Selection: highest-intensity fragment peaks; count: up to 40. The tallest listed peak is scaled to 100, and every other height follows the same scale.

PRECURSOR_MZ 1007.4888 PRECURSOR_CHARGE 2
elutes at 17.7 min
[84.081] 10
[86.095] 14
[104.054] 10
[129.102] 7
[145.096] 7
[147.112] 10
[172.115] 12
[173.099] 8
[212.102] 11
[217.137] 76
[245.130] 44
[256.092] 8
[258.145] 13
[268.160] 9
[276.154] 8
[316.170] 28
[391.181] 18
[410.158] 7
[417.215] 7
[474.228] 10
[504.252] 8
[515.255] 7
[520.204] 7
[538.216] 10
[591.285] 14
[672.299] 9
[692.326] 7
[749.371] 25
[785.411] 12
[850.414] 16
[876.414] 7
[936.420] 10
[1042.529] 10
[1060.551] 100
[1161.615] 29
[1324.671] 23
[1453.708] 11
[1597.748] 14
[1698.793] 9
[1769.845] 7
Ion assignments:
147.112	y1
276.154	y2
391.181	y3
504.252	y4
591.285	y5
692.326	y6
749.371	y7
850.414	y8
1060.551	y10
1161.615	y11
1324.671	y12
1453.708	y13
1597.748	y15
1698.793	y16
1769.845	y17
245.130	b2
316.170	b3
417.215	b4
474.228	b5
129.102	y1-H2O
258.145	y2-H2O
1042.529	y10-H2O
876.414	y17-H2O++
672.299	b7-H2O
936.420	b9-H2O
217.137	a2
84.081	immonium K-NH3
86.095	immonium L/I
104.054	immonium M
Interpretation: MIATGSEYTPLTGTSIDEK (99%)
Mods: none | Calculated monoisotopic mass: 2012.9612 Da | Share of listed intensity explained: 85% | Backbone bonds with an ion: 16 of 18 | Source protein: Dihydrolipoyl dehydrogenase (LOC102655391, A0A7M7MTH1) | Location: 178-196 | Organism: Apis mellifera | Specificity: one end was not made by the enzyme

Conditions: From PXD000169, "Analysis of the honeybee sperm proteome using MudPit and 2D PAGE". Sample organism: Apis mellifera. Experimental condition: material: sperm; time: adult male, 2-3 weeks after emergence; method: MudPIT, strong cation exchange then C18, Agilent QTOF. The digestion used trypsin.